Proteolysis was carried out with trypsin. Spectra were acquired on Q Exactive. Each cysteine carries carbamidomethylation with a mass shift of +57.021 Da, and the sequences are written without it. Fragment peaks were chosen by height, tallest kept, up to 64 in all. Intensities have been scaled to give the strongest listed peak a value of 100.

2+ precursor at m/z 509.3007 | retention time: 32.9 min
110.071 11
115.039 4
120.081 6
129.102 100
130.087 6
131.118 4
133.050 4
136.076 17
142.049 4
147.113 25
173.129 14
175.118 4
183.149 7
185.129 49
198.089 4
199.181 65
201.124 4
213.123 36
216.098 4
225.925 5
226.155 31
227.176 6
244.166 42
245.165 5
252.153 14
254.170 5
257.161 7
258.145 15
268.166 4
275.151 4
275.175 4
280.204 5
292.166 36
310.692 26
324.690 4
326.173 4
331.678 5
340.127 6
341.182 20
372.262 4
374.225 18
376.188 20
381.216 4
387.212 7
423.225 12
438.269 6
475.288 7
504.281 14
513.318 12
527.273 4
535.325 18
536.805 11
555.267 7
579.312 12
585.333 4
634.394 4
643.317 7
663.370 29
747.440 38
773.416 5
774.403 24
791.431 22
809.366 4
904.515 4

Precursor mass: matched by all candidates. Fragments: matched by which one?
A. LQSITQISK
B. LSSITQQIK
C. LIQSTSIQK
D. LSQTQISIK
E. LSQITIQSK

C: LIQSTSIQK.

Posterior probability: 95%
Interpreted peaks: y1-18 at 129.102, y1-17 at 130.087, y1 at 147.113, a2 at 199.181, b2 at 227.176, y2-18 at 257.161, y2-17 at 258.145, y2 at 275.175, y7-18(2+) at 387.212, y4 at 475.288, y6 at 663.370, y7-18 at 773.416, y7-17 at 774.403, y7 at 791.431, y8 at 904.515